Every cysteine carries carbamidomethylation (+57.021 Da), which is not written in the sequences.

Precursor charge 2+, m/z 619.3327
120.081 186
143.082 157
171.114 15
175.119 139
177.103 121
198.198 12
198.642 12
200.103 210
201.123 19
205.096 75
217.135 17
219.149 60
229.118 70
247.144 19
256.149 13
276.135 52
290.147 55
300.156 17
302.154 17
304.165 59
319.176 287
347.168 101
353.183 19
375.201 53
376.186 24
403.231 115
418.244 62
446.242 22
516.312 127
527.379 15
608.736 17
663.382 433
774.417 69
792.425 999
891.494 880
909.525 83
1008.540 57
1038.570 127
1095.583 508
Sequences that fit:
1. AAGFVEFLLDR - secure
PTMs: none; Formula: C58H88N14O16; Theoretical neutral mass: 1236.6503 Da; Precursor mass error: +0.5 ppm; Share of listed intensity explained: 94%; Cleavages seen: 9 of 10; Species: Trichoplusia ni; Precursor neutral mass: 1236.651 Da; Residues the ladder does not order: none
What each peak is: 120.081 (F immonium), 143.082 (b2), 175.119 (y1), 177.103 (internal-GF-28), 200.103 (b3), 201.123 (internal-VE-28), 205.096 (internal-GF), 219.149 (internal-FV-28), 229.118 (internal-VE), 247.144 (internal-FV), 276.135 (internal-AGF), 290.147 (y2), 304.165 (internal-GFV), 319.176 (a4), 347.168 (b4), 375.201 (internal-AGFV), 376.186 (internal-FVE), 403.231 (y3), 418.244 (a5), 446.242 (b5), 516.312 (y4), 663.382 (y5), 774.417 (y6-18), 792.425 (y6), 891.494 (y7), 1038.570 (y8), 1095.583 (y9)

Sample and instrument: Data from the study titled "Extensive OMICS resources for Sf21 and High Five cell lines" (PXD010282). The study covers Spodoptera frugiperda and Trichoplusia ni. Conditions of this sample: strain: High Five; material: cells; extract: tryptic peptides, high pH reversed-phase prefractionated; method: MaxQuant Andromeda peak list, HCD FTMS. Protein cleavage by trypsin. These are deconvoluted peaks, so an ion of higher charge, the precursor included, can appear at its 1+ m/z.